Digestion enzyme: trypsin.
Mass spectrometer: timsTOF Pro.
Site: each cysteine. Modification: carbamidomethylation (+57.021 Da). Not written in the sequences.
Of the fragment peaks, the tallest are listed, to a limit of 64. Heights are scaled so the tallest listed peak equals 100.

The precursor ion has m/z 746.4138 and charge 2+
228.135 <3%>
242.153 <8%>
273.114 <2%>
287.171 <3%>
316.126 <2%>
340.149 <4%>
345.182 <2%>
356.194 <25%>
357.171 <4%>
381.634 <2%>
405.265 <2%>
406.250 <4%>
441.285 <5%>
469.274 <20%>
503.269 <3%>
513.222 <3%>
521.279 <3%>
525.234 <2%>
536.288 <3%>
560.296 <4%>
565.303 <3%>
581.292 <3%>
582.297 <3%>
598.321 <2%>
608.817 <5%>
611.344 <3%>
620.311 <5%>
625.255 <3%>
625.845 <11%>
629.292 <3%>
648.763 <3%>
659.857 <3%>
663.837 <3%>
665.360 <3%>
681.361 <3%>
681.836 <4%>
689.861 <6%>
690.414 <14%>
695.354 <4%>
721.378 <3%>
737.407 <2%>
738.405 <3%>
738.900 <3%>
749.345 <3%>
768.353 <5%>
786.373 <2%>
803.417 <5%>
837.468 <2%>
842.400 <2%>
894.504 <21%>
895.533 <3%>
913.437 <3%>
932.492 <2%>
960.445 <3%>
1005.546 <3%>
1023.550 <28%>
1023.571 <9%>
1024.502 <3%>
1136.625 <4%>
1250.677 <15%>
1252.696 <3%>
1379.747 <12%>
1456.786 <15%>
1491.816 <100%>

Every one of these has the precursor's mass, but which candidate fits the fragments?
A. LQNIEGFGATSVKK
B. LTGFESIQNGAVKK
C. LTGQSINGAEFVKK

A

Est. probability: 99%
Fragment matches: 690.41 y7 | 837.47 y8 | 894.50 y9 | 1023.55 y10 | 1136.63 y11 | 1250.68 y12 | 625.85 y12++ | 689.86 y13++ | 242.15 b2 | 356.19 b3 | 469.27 b4 | 598.32 b5 | 1005.55 y10-H2O | 503.27 y10-H2O++ | 560.30 y11-NH3++ | 681.36 y13-NH3++ | 581.29 b5-NH3 | 842.40 b8-NH3 | 913.44 b9-NH3 | 441.29 a4 | 737.41 p-H2O++ | 1491.82 p | 228.14 internal NI